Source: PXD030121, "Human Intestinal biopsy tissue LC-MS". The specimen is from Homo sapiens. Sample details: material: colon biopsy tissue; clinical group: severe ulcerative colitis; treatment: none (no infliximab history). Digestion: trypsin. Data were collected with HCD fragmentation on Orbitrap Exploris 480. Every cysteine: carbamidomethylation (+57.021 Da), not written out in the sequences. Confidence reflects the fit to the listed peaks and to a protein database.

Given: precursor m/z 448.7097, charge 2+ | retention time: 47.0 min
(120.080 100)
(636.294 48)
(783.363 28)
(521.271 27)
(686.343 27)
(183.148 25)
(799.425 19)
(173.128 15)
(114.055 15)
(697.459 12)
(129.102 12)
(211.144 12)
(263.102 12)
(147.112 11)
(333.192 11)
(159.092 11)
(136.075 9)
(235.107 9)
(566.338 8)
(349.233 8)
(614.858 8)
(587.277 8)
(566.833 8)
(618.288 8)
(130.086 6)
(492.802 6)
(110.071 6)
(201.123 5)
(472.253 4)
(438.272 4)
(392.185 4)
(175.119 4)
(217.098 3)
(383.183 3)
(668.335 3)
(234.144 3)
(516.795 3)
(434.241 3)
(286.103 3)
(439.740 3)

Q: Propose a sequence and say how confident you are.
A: [Acetyl]-AFDSTWK
ID confidence: almost certain, 99%

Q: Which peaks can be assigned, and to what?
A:
  114.055 b_1
  120.080 immonium F
  129.102 y_1-H2O
  130.086 y_1-NH3
  147.112 y_1
  159.092 immonium W
  235.107 int. FD-CO
  263.102 int. FD
  333.192 y_2
  383.183 y_6-H2O++
  392.185 y_6++
  434.241 y_3
  521.271 y_4
  618.288 y_5-H2O
  636.294 y_5
  783.363 y_6

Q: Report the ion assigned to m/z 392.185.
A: m/z: 392.185 | Ion: y_6++ | Description: the last 6 residues (FDSTWK), charge 2+

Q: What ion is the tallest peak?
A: What appears at m/z 120.080 is immonium F, namely the immonium ion of phenylalanine.